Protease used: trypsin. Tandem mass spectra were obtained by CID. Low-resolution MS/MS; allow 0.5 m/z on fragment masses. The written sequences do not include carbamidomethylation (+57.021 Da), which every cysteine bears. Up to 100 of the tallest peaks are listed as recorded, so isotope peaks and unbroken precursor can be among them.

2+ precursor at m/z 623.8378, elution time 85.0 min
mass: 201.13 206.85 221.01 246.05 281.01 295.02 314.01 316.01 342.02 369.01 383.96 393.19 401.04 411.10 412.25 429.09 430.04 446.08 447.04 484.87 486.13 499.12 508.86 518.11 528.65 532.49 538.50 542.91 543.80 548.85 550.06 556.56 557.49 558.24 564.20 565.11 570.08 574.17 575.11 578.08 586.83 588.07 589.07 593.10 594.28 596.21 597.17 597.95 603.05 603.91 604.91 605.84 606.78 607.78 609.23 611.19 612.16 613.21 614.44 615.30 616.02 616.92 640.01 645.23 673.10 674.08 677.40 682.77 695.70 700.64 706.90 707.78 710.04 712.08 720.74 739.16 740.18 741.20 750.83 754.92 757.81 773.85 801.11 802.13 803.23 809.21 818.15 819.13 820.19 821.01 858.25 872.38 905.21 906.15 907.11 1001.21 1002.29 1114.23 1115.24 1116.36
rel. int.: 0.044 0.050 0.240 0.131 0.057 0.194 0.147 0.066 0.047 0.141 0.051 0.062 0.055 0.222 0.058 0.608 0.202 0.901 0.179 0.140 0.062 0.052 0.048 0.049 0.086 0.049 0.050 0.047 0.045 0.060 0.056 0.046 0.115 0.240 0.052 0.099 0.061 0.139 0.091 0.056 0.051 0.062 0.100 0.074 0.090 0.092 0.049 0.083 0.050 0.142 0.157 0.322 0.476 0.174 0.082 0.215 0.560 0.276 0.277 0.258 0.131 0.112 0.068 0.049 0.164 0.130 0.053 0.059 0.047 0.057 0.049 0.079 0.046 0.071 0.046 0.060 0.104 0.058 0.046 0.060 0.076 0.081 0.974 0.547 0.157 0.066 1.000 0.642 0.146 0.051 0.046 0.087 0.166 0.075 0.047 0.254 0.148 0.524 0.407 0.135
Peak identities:
- 246.05: y2
- 314.01: a3
- 401.04: a4
- 411.10: b4-H2O
- 412.25: b4-H2O+i
- 429.09: b4
- 430.04: b4+i
- 446.08: y4
- 447.04: y4+i
- 574.17: y5
- 614.44: p-H2O(2+)
- 673.10: b6
- 801.11: b7
- 802.13: b7+i
- 818.15: y7
- 819.13: y7+i
- 905.21: y8
- 906.15: y8+i
- 1001.21: b9
- 1002.29: b9+i
- 1114.23: b10
- 1115.24: b10+i
Interpretation: IDLSPFQSLIN
Assignment confidence: high, 90%
Molecular formula: C57H91N13O18 | Precursor error: +0.4 ppm | Share of listed intensity explained: 49% | Backbone bonds with an ion: 6 of 10 | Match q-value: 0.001 | Measured neutral mass: 1245.661 Da